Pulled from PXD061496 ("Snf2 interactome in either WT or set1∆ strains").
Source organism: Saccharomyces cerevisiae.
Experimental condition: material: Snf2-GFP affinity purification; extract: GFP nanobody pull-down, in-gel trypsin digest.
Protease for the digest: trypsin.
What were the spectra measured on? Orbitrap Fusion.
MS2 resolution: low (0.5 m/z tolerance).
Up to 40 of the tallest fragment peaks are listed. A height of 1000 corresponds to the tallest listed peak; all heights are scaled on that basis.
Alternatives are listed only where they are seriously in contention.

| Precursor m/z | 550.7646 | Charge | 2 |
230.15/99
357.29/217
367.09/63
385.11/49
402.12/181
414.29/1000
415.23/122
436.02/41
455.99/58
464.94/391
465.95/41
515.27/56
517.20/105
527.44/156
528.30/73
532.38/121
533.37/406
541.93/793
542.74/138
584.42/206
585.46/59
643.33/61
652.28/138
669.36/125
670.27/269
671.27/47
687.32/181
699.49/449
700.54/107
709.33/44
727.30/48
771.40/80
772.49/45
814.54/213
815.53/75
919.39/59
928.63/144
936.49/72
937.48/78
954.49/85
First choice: GDNDN[+0.9840]GLGPLK [almost certain, 99%]
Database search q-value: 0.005
Protein match: SWI/SNF complex subunit SWI3 (SWI3, P32591)
Residues: 583-593
Measured neutral mass: 1099.515 Da
Matched peaks: 357.29 -> y3 | 385.11 -> b4-NH3 | 402.12 -> b4 | 414.29 -> y4 | 415.23 -> y4 13C | 464.94 -> y9 2+ | 517.20 -> b5 | 527.44 -> y5 | 528.30 -> y5 13C | 541.93 -> precursor-H2O 2+ | 584.42 -> y6 | 585.46 -> y6 13C | 669.36 -> b7-H2O | 670.27 -> b7-NH3 | 671.27 -> b7-NH3 13C | 687.32 -> b7 | 699.49 -> y7 | 700.54 -> y7 13C | 727.30 -> b8-NH3 | 814.54 -> y8 | 815.53 -> y8 13C | 928.63 -> y9 | 936.49 -> b10-H2O | 937.48 -> b10-NH3 | 954.49 -> b10